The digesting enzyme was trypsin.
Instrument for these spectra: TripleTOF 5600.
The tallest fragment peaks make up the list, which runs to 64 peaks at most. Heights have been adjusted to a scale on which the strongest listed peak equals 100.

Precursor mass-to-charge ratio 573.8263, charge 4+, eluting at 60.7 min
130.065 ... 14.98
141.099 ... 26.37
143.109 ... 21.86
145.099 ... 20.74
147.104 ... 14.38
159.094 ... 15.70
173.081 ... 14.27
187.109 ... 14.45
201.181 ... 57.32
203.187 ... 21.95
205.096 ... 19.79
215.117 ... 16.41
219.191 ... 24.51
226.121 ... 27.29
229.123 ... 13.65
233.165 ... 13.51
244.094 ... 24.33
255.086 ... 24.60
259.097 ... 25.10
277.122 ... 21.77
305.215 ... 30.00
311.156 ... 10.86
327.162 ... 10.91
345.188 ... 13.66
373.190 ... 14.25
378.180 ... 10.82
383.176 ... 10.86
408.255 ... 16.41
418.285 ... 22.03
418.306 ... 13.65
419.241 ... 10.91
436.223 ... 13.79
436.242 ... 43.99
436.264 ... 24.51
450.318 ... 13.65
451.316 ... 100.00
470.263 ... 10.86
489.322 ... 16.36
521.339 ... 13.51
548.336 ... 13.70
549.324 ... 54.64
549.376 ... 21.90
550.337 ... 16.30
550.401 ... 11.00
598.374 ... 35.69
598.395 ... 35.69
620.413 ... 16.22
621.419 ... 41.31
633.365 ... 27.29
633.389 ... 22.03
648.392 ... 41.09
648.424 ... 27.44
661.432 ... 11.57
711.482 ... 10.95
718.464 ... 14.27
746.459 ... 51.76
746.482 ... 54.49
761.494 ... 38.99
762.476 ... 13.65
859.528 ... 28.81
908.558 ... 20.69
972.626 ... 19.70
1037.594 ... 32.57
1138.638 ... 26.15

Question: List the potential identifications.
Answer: [iTRAQ8plex]-MLVLFETPAGFALFK[iTRAQ8plex], probability 99%

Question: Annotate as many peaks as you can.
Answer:
- 451.316: y1
- 549.324: b2
- 436.242: b1
- 648.392: b3
- 761.494: b4
- 598.395: y2
- 1037.594: b6
- 305.215: cleaved tag
- 226.121: int. PAG
- 1138.638: b7
- 908.558: b5
- 408.255: a1
- 620.413: a3
- 373.190: int. PAGF
- 521.339: a2
- 711.482: y3
- 327.162: int. TPAG

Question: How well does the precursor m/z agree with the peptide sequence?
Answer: The m/z calculates to 573.8376, so the error is -19.7 ppm.